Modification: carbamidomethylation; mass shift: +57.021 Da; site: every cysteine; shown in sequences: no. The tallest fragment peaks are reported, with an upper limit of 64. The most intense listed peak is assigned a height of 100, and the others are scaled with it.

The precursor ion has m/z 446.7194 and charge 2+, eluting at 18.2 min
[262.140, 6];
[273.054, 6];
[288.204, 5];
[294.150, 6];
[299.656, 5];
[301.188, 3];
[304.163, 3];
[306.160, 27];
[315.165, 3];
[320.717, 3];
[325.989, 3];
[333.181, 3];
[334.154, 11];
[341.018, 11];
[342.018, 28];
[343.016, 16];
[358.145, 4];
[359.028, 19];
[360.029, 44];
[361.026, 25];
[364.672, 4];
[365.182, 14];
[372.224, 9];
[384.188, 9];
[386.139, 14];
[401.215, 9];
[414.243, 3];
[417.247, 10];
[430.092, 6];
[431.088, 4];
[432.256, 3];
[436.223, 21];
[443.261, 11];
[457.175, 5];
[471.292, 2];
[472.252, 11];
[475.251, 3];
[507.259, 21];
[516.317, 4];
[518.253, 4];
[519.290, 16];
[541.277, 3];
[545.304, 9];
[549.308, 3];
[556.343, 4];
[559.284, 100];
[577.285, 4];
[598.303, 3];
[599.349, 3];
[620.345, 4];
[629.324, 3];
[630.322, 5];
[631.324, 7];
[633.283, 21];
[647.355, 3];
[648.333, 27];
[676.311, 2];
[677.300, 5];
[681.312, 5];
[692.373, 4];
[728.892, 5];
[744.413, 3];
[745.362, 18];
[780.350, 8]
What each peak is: 304.163 = y2; 306.160 = a2; 334.154 = b2; 364.672 = y6-NH3^2; 384.188 = y3-NH3; 401.215 = y3; 472.252 = y4; 541.277 = y5-H2O; 559.284 = y5; 745.362 = y6
Best candidate: FWSAPER
ID confidence: confident
Precursor mass error: +0.4 ppm
Matched intensity: 29%
Organism: Myxococcus xanthus
Neutral mass: 891.424 Da
Stretches of unproven order: E6-R7

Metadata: Species sampled: Myxococcus xanthus DK 1622. The digestion used trypsin. Acquisition details: instrument Orbitrap Exploris 480, fragmentation HCD.